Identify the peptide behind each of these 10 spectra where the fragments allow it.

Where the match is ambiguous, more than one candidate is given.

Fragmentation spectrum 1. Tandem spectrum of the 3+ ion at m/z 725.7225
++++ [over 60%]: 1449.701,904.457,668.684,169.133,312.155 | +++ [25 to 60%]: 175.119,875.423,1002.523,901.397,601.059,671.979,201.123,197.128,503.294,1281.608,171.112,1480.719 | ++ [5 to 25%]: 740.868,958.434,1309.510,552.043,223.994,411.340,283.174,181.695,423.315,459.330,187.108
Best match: AVPVDVIKASYGVNEEEAKR at M+1 (90%)
Backbone bonds with an ion: 7 of 19
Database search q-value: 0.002
Residues whose order the peaks leave open: A1-V2, P3-V4, D5-I7, K8-A9, S10-V13, N14-E16, E17-K19
Matched peaks:
171.112	b2
175.119	y1
312.155	internal-PVD
503.294	y4
668.684	y18+++
740.868	y13++
875.423	y7
904.457	y16++
1002.523	y18++
1281.608	y11
1480.719	y13

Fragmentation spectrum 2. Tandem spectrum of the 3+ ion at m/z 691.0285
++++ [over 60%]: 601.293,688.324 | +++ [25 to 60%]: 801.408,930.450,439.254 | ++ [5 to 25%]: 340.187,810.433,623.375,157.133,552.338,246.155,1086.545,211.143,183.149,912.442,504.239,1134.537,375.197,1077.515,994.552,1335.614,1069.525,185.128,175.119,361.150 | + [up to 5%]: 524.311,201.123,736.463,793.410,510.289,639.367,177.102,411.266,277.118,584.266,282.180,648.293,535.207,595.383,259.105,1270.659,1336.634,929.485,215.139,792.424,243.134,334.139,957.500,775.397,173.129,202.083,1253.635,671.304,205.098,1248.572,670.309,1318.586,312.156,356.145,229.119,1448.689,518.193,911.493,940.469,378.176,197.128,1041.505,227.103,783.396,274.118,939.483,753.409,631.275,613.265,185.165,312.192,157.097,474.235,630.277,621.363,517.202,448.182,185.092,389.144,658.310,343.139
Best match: ALPLEVISNGFQ(+0.98)ISPEEAR (99%)
Error: +0.2 ppm
Backbone bonds with an ion: 16 of 18
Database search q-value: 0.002
Residues whose order the peaks leave open: A1-L2, L4-E5
Matched peaks:
157.097	internal-SP-CO
157.133	a2
173.129	internal-IS-CO
175.119	y1
177.102	internal-GF-CO
183.149	internal-LP-CO
185.092	internal-SP
185.128	b2
201.123	internal-IS
202.083	internal-SN
205.098	internal-GF
211.143	internal-LP
215.139	internal-LE-CO
227.103	internal-PE
229.119	internal-EV
243.134	internal-LE
246.155	y2
259.105	internal-SNG
277.118	internal-FQ(+0.98)
282.180	b3
334.139	internal-GFQ(+0.98)
340.187	internal-PLE
356.145	internal-PEE
375.197	y3
439.254	internal-PLEV
448.182	internal-NGFQ(+0.98)
504.239	y4
524.311	b5
552.338	internal-PLEVI
584.266	y5-NH3
595.383	a6
601.293	y5
623.375	b6
639.367	internal-PLEVIS
670.309	y6-H2O
688.324	y6
736.463	b7
783.396	y7-H2O
801.408	y7
912.442	y8-H2O
930.450	y8
994.552	b10
1077.515	y9
1134.537	y10
1248.572	y11
1253.635	b12-NH3
1270.659	b12
1318.586	y12-NH3
1335.614	y12
1448.689	y13

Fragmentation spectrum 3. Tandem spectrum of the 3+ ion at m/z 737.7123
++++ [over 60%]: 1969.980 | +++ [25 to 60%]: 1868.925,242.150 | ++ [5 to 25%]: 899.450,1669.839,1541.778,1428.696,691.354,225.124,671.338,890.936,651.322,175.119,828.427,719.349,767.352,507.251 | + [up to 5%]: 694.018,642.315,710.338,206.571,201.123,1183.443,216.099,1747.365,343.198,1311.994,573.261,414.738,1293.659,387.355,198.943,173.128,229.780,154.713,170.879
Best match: LQTAQQLQNQDDNRGNIVR (90%)
Error: -0.1 ppm
Backbone bonds with an ion: 7 of 18
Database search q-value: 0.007
Residues whose order the peaks leave open: L1-Q2, Q8-V18
Matched peaks:
175.119	y1
225.124	b2-NH3
242.150	b2
343.198	b3
642.315	y11-NH3++
890.936	y15-NH3++
899.450	y15++
1428.696	y12
1541.778	y13
1669.839	y14
1868.925	y16
1969.980	y17

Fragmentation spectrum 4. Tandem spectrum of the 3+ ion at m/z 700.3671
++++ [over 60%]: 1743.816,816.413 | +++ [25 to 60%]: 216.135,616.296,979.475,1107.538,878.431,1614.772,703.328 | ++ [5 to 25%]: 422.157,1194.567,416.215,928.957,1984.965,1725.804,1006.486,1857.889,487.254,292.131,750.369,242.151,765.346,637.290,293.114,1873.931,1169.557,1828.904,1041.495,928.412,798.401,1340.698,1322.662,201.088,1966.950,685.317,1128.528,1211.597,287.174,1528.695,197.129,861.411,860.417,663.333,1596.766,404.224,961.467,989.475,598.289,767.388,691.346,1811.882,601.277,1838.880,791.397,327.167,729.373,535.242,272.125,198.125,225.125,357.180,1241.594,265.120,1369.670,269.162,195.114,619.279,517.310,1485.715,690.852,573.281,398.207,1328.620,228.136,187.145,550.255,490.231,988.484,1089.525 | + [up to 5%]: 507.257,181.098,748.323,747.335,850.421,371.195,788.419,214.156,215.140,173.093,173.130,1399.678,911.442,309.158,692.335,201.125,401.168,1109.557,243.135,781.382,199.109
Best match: unassigned

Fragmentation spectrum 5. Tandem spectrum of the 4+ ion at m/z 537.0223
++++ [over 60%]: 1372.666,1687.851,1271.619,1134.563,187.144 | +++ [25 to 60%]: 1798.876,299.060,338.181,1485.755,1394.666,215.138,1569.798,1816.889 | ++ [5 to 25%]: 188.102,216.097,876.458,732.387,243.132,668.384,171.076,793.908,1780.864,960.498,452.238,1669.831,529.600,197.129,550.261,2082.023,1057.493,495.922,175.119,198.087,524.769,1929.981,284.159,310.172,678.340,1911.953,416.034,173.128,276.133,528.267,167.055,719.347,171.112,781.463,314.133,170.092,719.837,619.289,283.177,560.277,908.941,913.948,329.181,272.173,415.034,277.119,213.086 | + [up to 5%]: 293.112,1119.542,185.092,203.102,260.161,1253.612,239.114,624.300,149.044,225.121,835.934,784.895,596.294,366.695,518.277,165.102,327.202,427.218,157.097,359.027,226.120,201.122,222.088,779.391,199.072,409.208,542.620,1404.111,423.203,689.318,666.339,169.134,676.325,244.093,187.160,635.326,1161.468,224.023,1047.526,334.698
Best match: NTLETTLTHSSGPASYGRPR (99%)
Error: -0.4 ppm
Backbone bonds with an ion: 13 of 19
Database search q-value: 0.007
Residues whose order the peaks leave open: N1-T2, P13-R18
Matched peaks:
175.119	y1
185.092	internal-TT-H2O
187.144	internal-TL-CO
188.102	a2
197.129	internal-TL-H2O
198.087	b2-H2O
199.072	b2-NH3
203.102	internal-TT
215.138	internal-TL
216.097	b2
225.121	internal-LE-H2O
226.120	internal-GPA
239.114	internal-TH
243.132	internal-LE
272.173	y2
329.181	b3
452.238	y8++
495.922	y14+++
529.600	y15+++
784.895	y15-H2O++
793.908	y15++
908.941	y17++
960.498	y9
1047.526	y10
1134.563	y11
1253.612	y12-H2O
1271.619	y12
1372.666	y13
1485.755	y14
1669.831	y16-H2O
1687.851	y16
1798.876	y17-H2O
1816.889	y17
1911.953	y18-H2O
1929.981	y18

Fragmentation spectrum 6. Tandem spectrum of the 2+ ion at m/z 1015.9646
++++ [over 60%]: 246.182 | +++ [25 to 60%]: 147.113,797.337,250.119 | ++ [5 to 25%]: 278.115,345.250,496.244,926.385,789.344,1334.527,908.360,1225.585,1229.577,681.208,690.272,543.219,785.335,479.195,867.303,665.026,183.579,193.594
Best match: NYGGSVEVLSVEGEDC(+47.98)VVK (90%)
Error: -0.2 ppm
Backbone bonds with an ion: 9 of 18
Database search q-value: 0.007
Residues whose order the peaks leave open: N1-Y2, G3-S5, V6-V8, L9-V11, G13-D15
Matched peaks:
147.113	y1
246.182	y2
250.119	a2
278.115	b2
345.250	y3
479.195	b5
496.244	y4
690.272	b7-NH3
789.344	b8-NH3
797.337	y7
908.360	y8-H2O
926.385	y8
1225.585	y11

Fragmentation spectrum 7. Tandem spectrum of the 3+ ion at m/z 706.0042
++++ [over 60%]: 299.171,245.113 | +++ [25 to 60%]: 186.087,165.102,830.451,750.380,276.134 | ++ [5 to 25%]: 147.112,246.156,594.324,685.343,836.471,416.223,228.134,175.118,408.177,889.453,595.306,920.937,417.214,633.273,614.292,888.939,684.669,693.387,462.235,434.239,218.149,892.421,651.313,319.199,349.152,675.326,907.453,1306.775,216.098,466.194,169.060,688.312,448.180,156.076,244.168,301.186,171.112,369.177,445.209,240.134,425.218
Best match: FQGM(+15.99)HGQQ(+0.98)QVQHVFQTAK (45%) or FQGM(+15.99)HGQ(+0.98)QQVQHVFQTAK (25%) or FQGM(+15.99)HGQQQ(+0.98)VQHVFQTAK (15%) or FQGM(+15.99)HGQQQVQ(+0.98)HVFQTAK (10%)
Localization is not certain.
Matched peaks, assuming the first:
147.112	y1
218.149	y2
276.134	b2
301.186	y3-H2O
319.199	y3
466.194	b8++
594.324	y5
614.292	y16+++
684.669	precursor-CH4SO+++
693.387	y6
750.380	y13++
830.451	y7
888.939	y16-CH4SO++
892.421	y15++
920.937	y16++

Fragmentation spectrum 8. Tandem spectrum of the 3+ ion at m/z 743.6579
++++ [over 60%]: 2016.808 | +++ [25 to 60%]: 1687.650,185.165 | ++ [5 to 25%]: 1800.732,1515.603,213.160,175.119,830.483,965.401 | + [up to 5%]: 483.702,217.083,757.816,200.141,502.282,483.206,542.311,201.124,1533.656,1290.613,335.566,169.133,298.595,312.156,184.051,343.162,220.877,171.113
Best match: VISELGDSAFEDQ(+0.98)C(+57.02)GRC(+57.02)ER (60%) or VISELGDSAFEDQC(+57.02)GRC(+57.02)ER at M+1 (10%)
A deamidated peptide is hard to tell from a heavier isotope of the unmodified one.
Matched peaks, assuming the first:
171.113	internal-LG
175.119	y1
185.165	a2
201.124	internal-IS
213.160	b2
217.083	internal-SE
483.702	y7++
965.401	y16++
1515.603	y12
1687.650	y14
1800.732	y15
2016.808	y17

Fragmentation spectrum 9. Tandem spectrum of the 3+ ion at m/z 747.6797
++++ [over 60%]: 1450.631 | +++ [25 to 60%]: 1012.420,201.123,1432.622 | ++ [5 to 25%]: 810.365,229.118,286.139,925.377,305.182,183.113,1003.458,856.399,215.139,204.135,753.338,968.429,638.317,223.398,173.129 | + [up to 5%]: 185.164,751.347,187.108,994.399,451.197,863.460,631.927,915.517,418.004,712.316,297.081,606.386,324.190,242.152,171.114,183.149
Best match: DLGINDEVM(+15.99)LLSDGN(+0.98)GEFTGK (98%)
Error: +0.8 ppm
Backbone bonds with an ion: 11 of 20
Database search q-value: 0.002
Residues whose order the peaks leave open: D1-L2, I4-V8, G16-F18, G20-K21
Matched peaks:
171.114	internal-LG
187.108	y2-NH3
201.123	a2
204.135	y2
229.118	b2
286.139	b3
305.182	y3
638.317	y6
753.338	y7
810.365	y8
856.399	b8
925.377	y9
994.399	y10-H2O
1003.458	b9
1012.420	y10

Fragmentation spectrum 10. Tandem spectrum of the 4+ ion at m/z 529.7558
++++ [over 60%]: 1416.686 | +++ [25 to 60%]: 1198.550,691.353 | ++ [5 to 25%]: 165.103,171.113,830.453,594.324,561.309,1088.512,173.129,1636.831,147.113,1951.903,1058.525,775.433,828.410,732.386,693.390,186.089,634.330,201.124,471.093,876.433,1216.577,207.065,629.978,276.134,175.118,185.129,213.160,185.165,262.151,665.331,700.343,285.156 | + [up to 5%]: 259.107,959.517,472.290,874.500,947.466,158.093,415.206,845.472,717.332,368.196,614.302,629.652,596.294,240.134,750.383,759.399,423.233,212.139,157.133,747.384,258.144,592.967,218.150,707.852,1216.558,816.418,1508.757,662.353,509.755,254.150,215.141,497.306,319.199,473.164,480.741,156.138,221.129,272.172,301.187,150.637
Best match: FQGM(+15.99)HGQQ(+0.98)QVQHVFQTAK (30%) or FQGM(+15.99)HGQQQ(+0.98)VQHVFQTAK (25%) or FQGM(+15.99)HGQ(+0.98)QQVQHVFQTAK (25%) or FQGM(+15.99)HGQQQVQ(+0.98)HVFQTAK (15%)
Localization is not certain.
Matched peaks, assuming the first:
147.113	y1
201.124	y2-NH3
218.150	y2
259.107	b2-NH3
276.134	b2
301.187	y3-H2O
319.199	y3
594.324	y5
614.302	y16+++
693.390	y6
750.383	y13++
830.453	y7
1636.831	y14
1951.903	b17-H2O

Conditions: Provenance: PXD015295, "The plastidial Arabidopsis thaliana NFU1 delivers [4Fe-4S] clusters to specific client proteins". The sample originates from Arabidopsis thaliana. Recorded for this sample: material: seedlings; time: 14 days; extract: anti-GFP co-immunoprecipitate. Proteins were subjected to digestion with trypsin. Data acquired on Q Exactive. The peak lists were processed by MaxQuant, which moves fragments of known charge to their 1+ m/z.